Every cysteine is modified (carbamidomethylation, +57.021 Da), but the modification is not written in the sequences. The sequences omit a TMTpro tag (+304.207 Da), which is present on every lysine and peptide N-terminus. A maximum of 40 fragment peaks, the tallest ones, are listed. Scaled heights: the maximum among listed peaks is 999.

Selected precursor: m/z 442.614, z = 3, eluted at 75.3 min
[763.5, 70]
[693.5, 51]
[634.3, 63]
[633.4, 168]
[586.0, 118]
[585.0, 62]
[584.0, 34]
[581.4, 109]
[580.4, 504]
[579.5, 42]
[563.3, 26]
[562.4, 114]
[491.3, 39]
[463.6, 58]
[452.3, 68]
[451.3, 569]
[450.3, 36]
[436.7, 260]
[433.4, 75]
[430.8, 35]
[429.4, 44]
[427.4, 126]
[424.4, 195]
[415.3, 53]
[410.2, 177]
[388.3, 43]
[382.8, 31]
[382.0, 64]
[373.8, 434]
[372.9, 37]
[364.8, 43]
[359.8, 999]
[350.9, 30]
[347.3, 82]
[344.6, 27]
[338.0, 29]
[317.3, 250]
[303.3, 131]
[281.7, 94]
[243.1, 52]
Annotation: 281.7: b3++ or y2-H2O++; 317.3: b4++; 347.3: y3++; 373.8: b5++; 436.7: prec-H2O+++; 451.3: y1; 452.3: y1 isotope; 562.4: b3; 580.4: y2; 581.4: y2 isotope; 633.4: b4; 634.3: b4 isotope; 693.5: y3
Ranked matches:
- VASALEK, 95%
Chemical formula: C47[13C]14H106N10[15N]4O17
Theoretical neutral mass: 1324.8211 Da
Bond coverage: 4 of 6
Precursor neutral mass: 1324.820 Da

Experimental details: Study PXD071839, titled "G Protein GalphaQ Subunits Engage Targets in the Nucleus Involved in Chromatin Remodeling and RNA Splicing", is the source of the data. Species of origin: Homo sapiens. Protease for the digest: trypsin. Instrument used: Orbitrap Fusion. Fragmentation used: CID. MS2 resolution: low (0.5 m/z tolerance).